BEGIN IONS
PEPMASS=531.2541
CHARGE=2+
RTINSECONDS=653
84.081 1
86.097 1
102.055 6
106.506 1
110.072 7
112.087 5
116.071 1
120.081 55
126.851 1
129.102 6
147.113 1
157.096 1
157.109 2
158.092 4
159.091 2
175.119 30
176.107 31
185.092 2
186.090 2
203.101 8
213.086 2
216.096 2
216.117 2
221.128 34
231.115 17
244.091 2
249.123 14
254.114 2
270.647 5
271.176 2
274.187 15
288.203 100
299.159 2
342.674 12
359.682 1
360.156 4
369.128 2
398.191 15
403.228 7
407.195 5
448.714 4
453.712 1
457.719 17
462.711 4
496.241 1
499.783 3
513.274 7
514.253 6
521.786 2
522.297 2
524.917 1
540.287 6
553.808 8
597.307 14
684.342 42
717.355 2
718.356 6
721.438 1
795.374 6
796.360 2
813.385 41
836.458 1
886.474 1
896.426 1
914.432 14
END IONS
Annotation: 102.055 (Imm-E) | 110.072 (Imm-H) | 112.087 (Imm-R-NH3) | 120.081 (Imm-F) | 157.109 (y1-H2O) | 158.092 (y1-NH3) | 175.119 (y1) | 221.128 (a2) | 231.115 (b2-H2O) | 249.123 (b2) | 270.647 (y4^2+) | 274.187 (y2) | 299.159 (y5^2+) | 342.674 (y6^2+) | 360.156 (b3-H2O) | 398.191 (y7-H2O^2+) | 403.228 (y3) | 407.195 (y7^2+) | 448.714 (y8-H2O^2+) | 457.719 (y8^2+) | 540.287 (y4) | 597.307 (y5) | 684.342 (y6) | 795.374 (y7-H2O) | 796.360 (y7-NH3) | 813.385 (y7) | 896.426 (y8-H2O) | 914.432 (y8)
Best match: FTESGHEVR
Conf.: confident
Theoretical neutral mass: 1060.4938 Da; Error: -0.1 ppm; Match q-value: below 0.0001; Protein: Coenzyme A biosynthesis bifunctional protein CoaBC (coaBC, Q0RF86); Position in protein: 44-52; Taxon: Frankia alni; Measured neutral mass: 1060.494 Da; Order not shown by the fragments: none

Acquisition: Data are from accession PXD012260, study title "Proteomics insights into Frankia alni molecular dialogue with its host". The biological material was derived from Frankia alni ACN14a. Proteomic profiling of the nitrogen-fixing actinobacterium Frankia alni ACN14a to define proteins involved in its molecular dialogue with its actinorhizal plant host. Sample details: strain: ACN14a. The peptides result from digestion with trypsin. Data were collected on Q Exactive.